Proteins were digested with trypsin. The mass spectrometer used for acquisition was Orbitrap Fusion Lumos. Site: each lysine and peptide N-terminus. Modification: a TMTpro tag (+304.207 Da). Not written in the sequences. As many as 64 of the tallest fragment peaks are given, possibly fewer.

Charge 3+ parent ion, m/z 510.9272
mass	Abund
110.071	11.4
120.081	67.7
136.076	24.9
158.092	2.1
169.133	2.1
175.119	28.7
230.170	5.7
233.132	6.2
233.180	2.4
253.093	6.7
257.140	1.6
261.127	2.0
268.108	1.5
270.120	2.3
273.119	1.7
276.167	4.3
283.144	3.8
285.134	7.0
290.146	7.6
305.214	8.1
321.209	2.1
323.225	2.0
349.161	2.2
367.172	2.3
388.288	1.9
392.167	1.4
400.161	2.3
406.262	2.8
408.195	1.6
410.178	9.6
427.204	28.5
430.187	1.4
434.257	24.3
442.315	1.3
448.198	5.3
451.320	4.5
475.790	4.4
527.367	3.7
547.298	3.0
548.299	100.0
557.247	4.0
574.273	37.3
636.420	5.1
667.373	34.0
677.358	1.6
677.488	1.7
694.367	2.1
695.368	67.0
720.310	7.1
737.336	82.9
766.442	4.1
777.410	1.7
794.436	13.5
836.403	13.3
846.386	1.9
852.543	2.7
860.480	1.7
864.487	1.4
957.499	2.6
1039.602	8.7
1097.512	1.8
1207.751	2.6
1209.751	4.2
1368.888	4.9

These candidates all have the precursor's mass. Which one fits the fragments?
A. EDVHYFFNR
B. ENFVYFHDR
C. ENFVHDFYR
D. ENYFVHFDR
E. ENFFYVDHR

Final answer: B, ENFVYFHDR. b and y ion matches: 3 for A, 12 for B, 8 for C, 7 for D and 7 for E.

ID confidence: 99%
Fragment matches:
| m/z | ion |
|---|---|
| 548.30 | b2 |
| 737.34 | y5 |
| 120.08 | imm F |
| 695.37 | b3 |
| 574.27 | y4 |
| 667.37 | a3 |
| 175.12 | y1 |
| 427.20 | y3 |
| 136.08 | imm Y |
| 434.26 | b1 |
| 794.44 | b4 |
| 836.40 | y6 |
| 110.07 | imm H |
| 410.18 | y3-NH3 |
| 305.21 | intact tag |
| 290.15 | y2 |
| 720.31 | y5-NH3 |
| 285.13 | FH internal |
| 253.09 | HD internal |
| 448.20 | YFH internal |
| 766.44 | a4 |
| 557.25 | y4-NH3 |
| 406.26 | a1 |
| 957.50 | b5 |
| 400.16 | FHD internal |
| 158.09 | y1-NH3 |
| 1097.51 | y8 |
| 273.12 | y2-NH3 |
| 777.41 | b4-NH3 |
| 257.14 | FH-CO internal |
| 677.36 | b3-H2O |